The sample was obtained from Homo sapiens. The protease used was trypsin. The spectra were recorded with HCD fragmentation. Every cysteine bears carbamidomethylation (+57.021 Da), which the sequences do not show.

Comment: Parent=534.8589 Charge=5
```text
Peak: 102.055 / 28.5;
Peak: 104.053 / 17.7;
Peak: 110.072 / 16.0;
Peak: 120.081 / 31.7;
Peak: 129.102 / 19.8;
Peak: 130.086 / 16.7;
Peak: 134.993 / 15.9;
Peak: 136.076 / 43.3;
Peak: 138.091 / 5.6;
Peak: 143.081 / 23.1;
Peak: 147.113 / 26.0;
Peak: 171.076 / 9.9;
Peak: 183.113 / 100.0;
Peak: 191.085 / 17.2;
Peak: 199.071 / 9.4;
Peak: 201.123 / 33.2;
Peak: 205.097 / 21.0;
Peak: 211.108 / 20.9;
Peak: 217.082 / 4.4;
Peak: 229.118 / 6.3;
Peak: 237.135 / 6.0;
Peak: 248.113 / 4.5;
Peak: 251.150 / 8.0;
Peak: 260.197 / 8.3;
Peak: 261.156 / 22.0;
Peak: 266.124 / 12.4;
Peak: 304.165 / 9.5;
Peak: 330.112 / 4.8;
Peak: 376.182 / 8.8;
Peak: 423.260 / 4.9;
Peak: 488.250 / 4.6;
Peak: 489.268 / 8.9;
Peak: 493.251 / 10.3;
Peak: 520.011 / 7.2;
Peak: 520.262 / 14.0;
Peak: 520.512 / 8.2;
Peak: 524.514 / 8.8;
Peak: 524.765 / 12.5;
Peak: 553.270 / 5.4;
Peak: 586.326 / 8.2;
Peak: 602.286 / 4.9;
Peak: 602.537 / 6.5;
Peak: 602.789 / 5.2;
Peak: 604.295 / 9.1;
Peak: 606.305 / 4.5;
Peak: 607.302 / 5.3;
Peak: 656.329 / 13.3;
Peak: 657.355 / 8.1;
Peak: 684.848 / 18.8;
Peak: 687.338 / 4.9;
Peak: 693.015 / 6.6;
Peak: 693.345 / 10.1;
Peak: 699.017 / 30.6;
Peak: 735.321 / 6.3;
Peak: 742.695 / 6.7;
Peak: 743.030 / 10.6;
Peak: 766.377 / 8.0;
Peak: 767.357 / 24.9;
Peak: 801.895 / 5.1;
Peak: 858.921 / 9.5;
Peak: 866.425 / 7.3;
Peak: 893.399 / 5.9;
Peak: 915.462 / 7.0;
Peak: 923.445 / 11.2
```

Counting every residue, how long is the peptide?
Number of residues: 23.

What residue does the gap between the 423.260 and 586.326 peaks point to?
The gap comes to 163.066. The residue that fits is tyrosine (Y), residue mass 163.063.

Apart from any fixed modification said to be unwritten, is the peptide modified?
No, none.

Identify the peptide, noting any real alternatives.
1. EVESMGAHLNAYSTREHTAYYIK - 0.99

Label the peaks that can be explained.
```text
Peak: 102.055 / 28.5 a1;
Peak: 104.053 / 17.7 imm(M);
Peak: 110.072 / 16.0 imm(H);
Peak: 120.081 / 31.7 none;
Peak: 129.102 / 19.8 y1-H2O;
Peak: 130.086 / 16.7 y1-NH3;
Peak: 134.993 / 15.9 none;
Peak: 136.076 / 43.3 imm(Y);
Peak: 138.091 / 5.6 none;
Peak: 143.081 / 23.1 none;
Peak: 147.113 / 26.0 y1;
Peak: 171.076 / 9.9 none;
Peak: 183.113 / 100.0 none;
Peak: 191.085 / 17.2 none;
Peak: 199.071 / 9.4 none;
Peak: 201.123 / 33.2 a2;
Peak: 205.097 / 21.0 none;
Peak: 211.108 / 20.9 b2-H2O;
Peak: 217.082 / 4.4 none;
Peak: 229.118 / 6.3 b2;
Peak: 237.135 / 6.0 none;
Peak: 248.113 / 4.5 none;
Peak: 251.150 / 8.0 none;
Peak: 260.197 / 8.3 y2;
Peak: 261.156 / 22.0 none;
Peak: 266.124 / 12.4 GAH internal;
Peak: 304.165 / 9.5 none;
Peak: 330.112 / 4.8 none;
Peak: 376.182 / 8.8 none;
Peak: 423.260 / 4.9 y3;
Peak: 488.250 / 4.6 none;
Peak: 489.268 / 8.9 none;
Peak: 493.251 / 10.3 none;
Peak: 520.011 / 7.2 none;
Peak: 520.262 / 14.0 none;
Peak: 520.512 / 8.2 none;
Peak: 524.514 / 8.8 none;
Peak: 524.765 / 12.5 none;
Peak: 553.270 / 5.4 none;
Peak: 586.326 / 8.2 y4;
Peak: 602.286 / 4.9 none;
Peak: 602.537 / 6.5 none;
Peak: 602.789 / 5.2 none;
Peak: 604.295 / 9.1 none;
Peak: 606.305 / 4.5 none;
Peak: 607.302 / 5.3 none;
Peak: 656.329 / 13.3 y16+++;
Peak: 657.355 / 8.1 y5;
Peak: 684.848 / 18.8 y11++;
Peak: 687.338 / 4.9 none;
Peak: 693.015 / 6.6 none;
Peak: 693.345 / 10.1 none;
Peak: 699.017 / 30.6 y18+++;
Peak: 735.321 / 6.3 none;
Peak: 742.695 / 6.7 y19+++;
Peak: 743.030 / 10.6 y19+++ 13C;
Peak: 766.377 / 8.0 y12++;
Peak: 767.357 / 24.9 none;
Peak: 801.895 / 5.1 y13++;
Peak: 858.921 / 9.5 y14++;
Peak: 866.425 / 7.3 none;
Peak: 893.399 / 5.9 none;
Peak: 915.462 / 7.0 y15++;
Peak: 923.445 / 11.2 none
```